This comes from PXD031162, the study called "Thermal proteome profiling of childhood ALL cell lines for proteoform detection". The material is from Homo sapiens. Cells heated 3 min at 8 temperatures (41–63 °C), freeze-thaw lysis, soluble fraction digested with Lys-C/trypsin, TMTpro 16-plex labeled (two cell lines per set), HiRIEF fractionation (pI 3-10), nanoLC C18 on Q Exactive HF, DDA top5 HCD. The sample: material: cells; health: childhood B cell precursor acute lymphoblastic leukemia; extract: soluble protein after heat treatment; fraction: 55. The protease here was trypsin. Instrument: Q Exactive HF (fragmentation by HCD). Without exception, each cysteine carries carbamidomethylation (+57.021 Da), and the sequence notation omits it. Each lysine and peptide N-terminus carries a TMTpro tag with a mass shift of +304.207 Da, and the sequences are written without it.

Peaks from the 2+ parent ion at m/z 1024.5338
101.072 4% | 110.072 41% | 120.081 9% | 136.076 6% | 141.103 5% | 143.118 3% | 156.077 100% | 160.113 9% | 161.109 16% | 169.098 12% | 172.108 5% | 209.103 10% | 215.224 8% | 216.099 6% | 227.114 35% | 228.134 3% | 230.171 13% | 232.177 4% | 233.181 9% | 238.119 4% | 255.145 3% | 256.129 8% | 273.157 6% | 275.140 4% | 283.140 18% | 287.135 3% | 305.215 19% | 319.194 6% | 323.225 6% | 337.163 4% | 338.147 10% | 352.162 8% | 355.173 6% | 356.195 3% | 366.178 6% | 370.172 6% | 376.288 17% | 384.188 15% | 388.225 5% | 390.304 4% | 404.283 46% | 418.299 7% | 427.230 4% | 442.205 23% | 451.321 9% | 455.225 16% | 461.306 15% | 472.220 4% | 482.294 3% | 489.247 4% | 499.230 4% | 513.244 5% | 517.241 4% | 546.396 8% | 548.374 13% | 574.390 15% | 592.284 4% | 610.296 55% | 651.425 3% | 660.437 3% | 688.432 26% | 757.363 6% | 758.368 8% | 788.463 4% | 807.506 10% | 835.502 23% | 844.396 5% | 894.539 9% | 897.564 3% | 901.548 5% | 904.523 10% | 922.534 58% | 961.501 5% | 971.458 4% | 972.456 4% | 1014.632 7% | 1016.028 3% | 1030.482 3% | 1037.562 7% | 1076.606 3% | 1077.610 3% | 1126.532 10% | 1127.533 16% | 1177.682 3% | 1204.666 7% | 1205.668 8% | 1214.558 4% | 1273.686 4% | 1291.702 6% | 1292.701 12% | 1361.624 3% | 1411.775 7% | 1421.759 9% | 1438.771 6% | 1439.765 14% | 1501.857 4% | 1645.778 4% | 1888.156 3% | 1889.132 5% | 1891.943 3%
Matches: {"VGLNFSPGQSFPASQAH": 0.99}
Chemical formula: C86[13C]7H139N23[15N]2O27; Calculated monoisotopic mass: 2047.0448 Da; Intensity explained: 71%; Protein match: Alpha-2-macroglobulin (A2M, Q7SIH1); Residues: 568-584; Taxon: Bos taurus; Measured neutral mass: 2047.053 Da; Order not fixed by the main ion series: P7-G8
Ions assigned:
156.077	y1+
227.114	y2+
355.173	y3+
442.205	y4+
513.244	y5+
610.296	y6+
757.363	y7+
844.396	y8+
972.456	y9+
1126.532	y11+
404.283	b1+
461.306	b2+
574.390	b3+
688.432	b4+
835.502	b5+
922.534	b6+
1076.606	b8+
1204.666	b9+
1291.702	b10+
1438.771	b11+
209.103	y2-H2O+
337.163	y3-H2O+
338.147	y3-NH3+
592.284	y6-H2O+
904.523	b6-H2O+
1273.686	b10-H2O+
376.288	a1+
546.396	a3+
660.437	a4+
807.506	a5+
894.539	a6+
1016.028	precursor-NH3++
141.103	int PA-CO
169.098	int PA
216.099	int QS
228.134	int LN
238.119	int PAS-H2O
256.129	int PAS
283.140	int PGQ
287.135	int ASQ
370.172	int SPGQ
384.188	int PASQ
455.225	int PASQA
517.241	int PGQSF
101.072	immonium Q
110.072	immonium H
120.081	immonium F
305.215	cleaved tag
1077.610	b8+ isotope
1205.668	b9+ isotope